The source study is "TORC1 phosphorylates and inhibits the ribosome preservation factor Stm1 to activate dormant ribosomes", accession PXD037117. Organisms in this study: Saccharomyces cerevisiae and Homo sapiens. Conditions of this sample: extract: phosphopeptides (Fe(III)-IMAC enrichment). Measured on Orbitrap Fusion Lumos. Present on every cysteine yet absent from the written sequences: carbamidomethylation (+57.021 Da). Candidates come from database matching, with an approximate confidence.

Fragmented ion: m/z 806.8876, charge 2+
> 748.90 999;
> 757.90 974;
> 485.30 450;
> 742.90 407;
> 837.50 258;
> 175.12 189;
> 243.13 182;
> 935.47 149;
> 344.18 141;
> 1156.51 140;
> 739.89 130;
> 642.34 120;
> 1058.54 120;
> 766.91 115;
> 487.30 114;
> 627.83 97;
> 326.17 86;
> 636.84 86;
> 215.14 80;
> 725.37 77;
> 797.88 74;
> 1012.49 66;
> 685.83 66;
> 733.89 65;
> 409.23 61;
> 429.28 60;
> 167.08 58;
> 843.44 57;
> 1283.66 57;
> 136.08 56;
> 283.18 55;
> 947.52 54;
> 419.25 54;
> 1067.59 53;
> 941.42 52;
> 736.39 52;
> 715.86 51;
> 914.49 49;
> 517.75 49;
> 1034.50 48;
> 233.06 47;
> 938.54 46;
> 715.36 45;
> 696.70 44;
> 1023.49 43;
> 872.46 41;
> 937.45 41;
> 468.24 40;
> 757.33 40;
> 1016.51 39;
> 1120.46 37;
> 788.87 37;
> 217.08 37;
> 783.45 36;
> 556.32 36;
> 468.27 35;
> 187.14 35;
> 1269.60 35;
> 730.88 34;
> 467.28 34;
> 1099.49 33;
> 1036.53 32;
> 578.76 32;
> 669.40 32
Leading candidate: LETLGSASTST(+79.97)PGRR
ID confidence: 0.70
Lower-ranked matches: LETLGSASTS(+79.97)TPGRR - 0.15; LETLGSAS(+79.97)TSTPGRR - 0.10; LETLGSAST(+79.97)STPGRR - 0.05
Neutral mass: 1611.761 Da
Marked peaks for the leading candidate:
175.12	y1
215.14	a2
243.13	b2
326.17	b3-H2O
344.18	b3
467.28	y4-H2O
468.27	y4-NH3
485.30	y4
578.76	y11++
636.84	y13-H3PO4++
685.83	y13++
757.90	precursor-H3PO4++
797.88	precursor-H2O++
843.44	y8-H3PO4
914.49	y9-H3PO4
941.42	y8
1058.54	y11-H3PO4
1099.49	y10
1156.51	y11
1269.60	y12